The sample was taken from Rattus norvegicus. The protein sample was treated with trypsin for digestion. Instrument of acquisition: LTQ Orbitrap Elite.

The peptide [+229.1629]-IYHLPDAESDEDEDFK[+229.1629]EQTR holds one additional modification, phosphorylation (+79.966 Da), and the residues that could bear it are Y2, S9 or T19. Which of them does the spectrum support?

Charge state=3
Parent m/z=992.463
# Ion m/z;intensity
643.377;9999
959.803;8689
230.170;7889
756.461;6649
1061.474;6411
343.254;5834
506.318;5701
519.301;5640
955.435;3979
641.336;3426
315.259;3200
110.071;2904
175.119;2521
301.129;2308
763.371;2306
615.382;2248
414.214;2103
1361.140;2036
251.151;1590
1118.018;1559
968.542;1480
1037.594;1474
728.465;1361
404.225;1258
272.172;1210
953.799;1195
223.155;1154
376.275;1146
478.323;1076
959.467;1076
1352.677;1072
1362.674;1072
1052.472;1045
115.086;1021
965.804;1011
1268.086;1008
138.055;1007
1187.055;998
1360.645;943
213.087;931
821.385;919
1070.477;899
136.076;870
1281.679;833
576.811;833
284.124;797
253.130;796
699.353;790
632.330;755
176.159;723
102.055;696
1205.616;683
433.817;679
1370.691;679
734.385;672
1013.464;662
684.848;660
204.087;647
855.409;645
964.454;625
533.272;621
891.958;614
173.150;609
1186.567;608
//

The modification lies on S9, hence [+229.1629]-IYHLPDAES[+79.9663]DEDEDFK[+229.1629]EQTR. b(2) at 506.318, b(3) at 643.377 and b(4) at 756.461: consistent with S9, not with Y2. The site that agrees with y(6)^2 at 519.301, y(8)^2 at 641.336 and y(10)^2 at 763.371 is S9 and not T19.

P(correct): 99%
Peak identities: immonium E 102.055, immonium H 110.071, immonium Y 136.076, y(1) 175.119, int PD 213.087, int HL-CO 223.155, cleaved tag 230.170, int HL 251.151, int PDA 284.124, int YH 301.129, a(1) 315.259, b(1) 343.254, y(3) 404.225, int YHL 414.214, a(2) 478.323, b(2) 506.318, y(6)^2 519.301, y(4) 533.272, y(7)^2 576.811, a(3) 615.382, y(8)-H2O^2 632.330, y(8)^2 641.336, b(3) 643.377, a(4) 728.465, b(4) 756.461, y(10)^2 763.371, y(14)-H3PO4^2 955.435, parent-H3PO4^3 959.803, b(6) 968.542, y(6) 1037.594, y(16)-H3PO4^2 1061.474, y(17)-H3PO4^2 1118.018, y(19)-H3PO4^2 1268.086, b(10)-H3PO4 1352.677